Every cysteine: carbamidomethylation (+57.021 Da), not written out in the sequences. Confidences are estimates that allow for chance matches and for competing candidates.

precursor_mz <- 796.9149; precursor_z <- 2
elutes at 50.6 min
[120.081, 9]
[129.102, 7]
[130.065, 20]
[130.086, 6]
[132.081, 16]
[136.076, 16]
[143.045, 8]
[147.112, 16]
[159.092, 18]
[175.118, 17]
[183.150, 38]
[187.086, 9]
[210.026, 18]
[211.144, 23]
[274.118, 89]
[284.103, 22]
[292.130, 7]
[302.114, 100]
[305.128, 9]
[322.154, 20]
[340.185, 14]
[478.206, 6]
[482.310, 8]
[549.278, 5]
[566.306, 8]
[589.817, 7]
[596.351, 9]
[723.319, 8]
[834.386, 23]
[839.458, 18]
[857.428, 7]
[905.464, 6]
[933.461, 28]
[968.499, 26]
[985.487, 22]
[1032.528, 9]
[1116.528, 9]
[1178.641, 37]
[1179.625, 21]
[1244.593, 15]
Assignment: DWLPLEGWNHVVK (0.99)
Chemical formula: C76H109N19O19
Bonds covered: 7 of 12
From protein: Gem-associated protein 4 (GEMIN4, P57678)
Protein's organism: Homo sapiens
Neutral mass: 1591.815 Da
Matched peaks: 147.112 -> y1+ +K; 482.310 -> y4+ +HVV; 596.351 -> y5+ +N; 839.458 -> y7+ +GW; 968.499 -> y8+ +E; 1178.641 -> y10+ +PL; 589.817 -> y10++; 302.114 -> b2+ +DW; 129.102 -> y1-H2O+; 130.086 -> y1-NH3+; 284.103 -> b2-H2O+; 274.118 -> a2+; 183.150 -> int. LP-CO; 211.144 -> int. LP; 340.185 -> int. PLE; 159.092 -> imm(W)

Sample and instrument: The biological material was derived from Homo sapiens. Conditions of this sample: material: ejaculated spermatozoa. Enzymatic digestion was performed using trypsin. The experiment used HCD for fragmentation.